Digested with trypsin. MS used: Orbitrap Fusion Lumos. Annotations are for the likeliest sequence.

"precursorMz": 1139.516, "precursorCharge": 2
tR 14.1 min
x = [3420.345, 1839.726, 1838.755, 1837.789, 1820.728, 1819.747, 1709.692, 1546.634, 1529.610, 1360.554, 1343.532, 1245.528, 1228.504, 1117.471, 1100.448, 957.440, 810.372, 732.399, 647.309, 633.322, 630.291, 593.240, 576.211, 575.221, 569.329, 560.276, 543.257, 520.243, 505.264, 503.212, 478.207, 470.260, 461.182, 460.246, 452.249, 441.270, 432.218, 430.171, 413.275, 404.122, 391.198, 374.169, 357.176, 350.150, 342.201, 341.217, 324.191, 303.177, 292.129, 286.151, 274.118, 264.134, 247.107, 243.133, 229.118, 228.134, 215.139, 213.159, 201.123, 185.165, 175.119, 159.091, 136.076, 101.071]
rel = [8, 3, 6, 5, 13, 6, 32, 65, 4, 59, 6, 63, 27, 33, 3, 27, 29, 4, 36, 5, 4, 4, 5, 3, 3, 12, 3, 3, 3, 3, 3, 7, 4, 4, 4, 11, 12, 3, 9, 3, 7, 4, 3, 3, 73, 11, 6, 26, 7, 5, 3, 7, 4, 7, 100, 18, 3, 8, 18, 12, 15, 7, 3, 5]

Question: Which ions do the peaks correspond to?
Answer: 101.071 -> Imm-Q; 136.076 -> Imm-Y; 159.091 -> Imm-W; 175.119 -> y(1); 185.165 -> internal LV-CO; 201.123 -> a(2); 213.159 -> internal LV; 215.139 -> internal EL-CO; 228.134 -> internal VQ; 229.118 -> b(2); 243.133 -> internal EL; 264.134 -> internal QY-CO; 286.151 -> y(2)-NH3; 292.129 -> internal QY; 303.177 -> y(2); 324.191 -> b(3)-H2O; 341.217 -> internal LVQ; 342.201 -> b(3); 350.150 -> internal YW; 391.198 -> internal VQY; 404.122 -> internal DQC(+57.02); 413.275 -> a(4); 430.171 -> internal WDQ; 432.218 -> y(3); 441.270 -> b(4); 470.260 -> internal ELVQ; 478.207 -> internal QYW; 560.276 -> y(4); 569.329 -> b(5); 647.309 -> y(5); 810.372 -> y(6); 957.440 -> y(7); 1100.448 -> y(8)-NH3; 1117.471 -> y(8); 1228.504 -> y(9)-NH3; 1245.528 -> y(9); 1343.532 -> y(10)-NH3; 1360.554 -> y(10); 1529.610 -> y(11)-NH3; 1546.634 -> y(11); 1709.692 -> y(12); 1819.747 -> y(13)-H2O; 1820.728 -> y(13)-NH3

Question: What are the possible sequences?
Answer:
  VELVQYWDQC(+57.02)FYSQEQR, probability 99%

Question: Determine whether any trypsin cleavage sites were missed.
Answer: There are none.